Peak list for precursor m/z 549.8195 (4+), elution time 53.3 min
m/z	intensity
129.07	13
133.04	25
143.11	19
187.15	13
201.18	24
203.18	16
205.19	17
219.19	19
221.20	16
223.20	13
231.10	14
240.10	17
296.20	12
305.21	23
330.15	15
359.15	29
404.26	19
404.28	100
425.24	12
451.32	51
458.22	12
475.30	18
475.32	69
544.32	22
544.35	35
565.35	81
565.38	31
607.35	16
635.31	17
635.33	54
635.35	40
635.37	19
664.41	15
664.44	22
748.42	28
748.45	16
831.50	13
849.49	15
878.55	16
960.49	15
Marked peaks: y1 +K[+304.2054] at 451.32; y2 +N at 565.35; y3 +V at 664.44; y5 +TL at 878.55; b1 +[+304.2054]-V at 404.28; b2 +A at 475.32; b3 +C[+57.0215] at 635.35; b5 +IT at 849.49; b6-H2O at 960.49; a3 at 607.35; internal-TE at 231.10; internal-TEQV at 458.22; imm C(cam) at 133.04; cleaved tag at 305.21
Proposed sequence: [+304.2054]-VAC[+57.0215]ITEQVLTLVNK[+304.2054]
Est. probability: 0.90
Elemental formula: C83[13C]14H170N24[15N]2O28S | Explained intensity: 49% | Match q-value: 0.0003 | Protein match: Dolichyl-diphosphooligosaccharide--protein glycosyltransferase subunit 1 (RPN1, A0ABI7X044) | Organism: Felis catus

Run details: Taxonomy: Felis catus. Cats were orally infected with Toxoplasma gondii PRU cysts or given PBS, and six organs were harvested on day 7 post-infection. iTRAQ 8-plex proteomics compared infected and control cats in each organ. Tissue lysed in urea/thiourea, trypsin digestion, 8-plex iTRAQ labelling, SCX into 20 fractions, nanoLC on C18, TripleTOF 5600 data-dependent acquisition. Experimental condition: time: 7 days post-infection. Protease: trypsin. Measurements were performed with TripleTOF 5600 as the instrument.